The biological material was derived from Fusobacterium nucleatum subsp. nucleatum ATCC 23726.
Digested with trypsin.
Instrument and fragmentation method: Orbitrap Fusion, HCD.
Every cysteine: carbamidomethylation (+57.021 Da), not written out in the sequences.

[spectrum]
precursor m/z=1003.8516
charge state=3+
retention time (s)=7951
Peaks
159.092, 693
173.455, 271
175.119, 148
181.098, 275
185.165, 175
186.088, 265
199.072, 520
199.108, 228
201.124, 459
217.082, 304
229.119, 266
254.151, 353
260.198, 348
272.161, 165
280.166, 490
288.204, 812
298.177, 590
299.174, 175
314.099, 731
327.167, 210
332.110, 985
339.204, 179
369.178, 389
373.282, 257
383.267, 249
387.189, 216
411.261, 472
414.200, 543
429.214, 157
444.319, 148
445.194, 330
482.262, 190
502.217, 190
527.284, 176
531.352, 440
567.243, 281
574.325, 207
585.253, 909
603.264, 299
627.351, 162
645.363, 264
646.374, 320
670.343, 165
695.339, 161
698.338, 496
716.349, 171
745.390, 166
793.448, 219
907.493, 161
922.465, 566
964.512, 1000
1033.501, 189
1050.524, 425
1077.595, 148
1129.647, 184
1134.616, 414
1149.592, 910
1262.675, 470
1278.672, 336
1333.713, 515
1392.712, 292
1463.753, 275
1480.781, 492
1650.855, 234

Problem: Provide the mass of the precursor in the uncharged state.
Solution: With 1.00728 as the proton mass, (m/z − 1.00728) × 3 = 3008.533 Da.

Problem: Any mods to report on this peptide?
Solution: No.

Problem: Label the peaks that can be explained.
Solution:
964.51: y(9)+
332.11: b(3)+
585.25: b(6)-H2O+
314.10: b(3)-H2O+
159.09: imm. W
298.18: internal-PTV
199.07: b(2)-H2O+
698.34: b(7)-H2O+
280.17: internal-PTV-H2O
411.26: internal-IPTV
201.12: internal-TV
531.35: y(5)+
1134.62: y(11)+
254.15: internal-LGT-H2O
260.20: y(2)+
1278.67: y(13)+
445.19: b(4)+
646.37: y(6)+
217.08: b(2)+
603.26: b(6)+
1392.71: y(14)+
181.10: internal-PT-H2O
1463.75: y(15)+
229.12: internal-DL
186.09: internal-AN
645.36: internal-PTVIYA
373.28: y(3)+
199.11: internal-PT
793.45: y(7)+
387.19: internal-TDLG
574.33: internal-PTVIY
502.22: b(5)+
716.35: b(7)+
272.16: internal-LGT
907.49: y(8)+
444.32: y(4)+
1077.60: y(10)+

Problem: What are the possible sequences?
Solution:
#1 DTDLGTIPTVIYAWANGSGIGNFDSALLK, probability 0.90

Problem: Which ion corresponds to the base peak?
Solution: m/z: 964.512 | Ion: y(9)+ | Description: the last 9 residues (GNFDSALLK), charge 1+

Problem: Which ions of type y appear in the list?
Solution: y2, y3, y4, y5, y6, y7, y8, y9, y10, y11, y13, y14 and y15.

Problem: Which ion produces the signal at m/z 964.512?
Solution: At m/z 964.512 the ion is y(9)+, which denotes the last 9 residues (GNFDSALLK), charge 1+.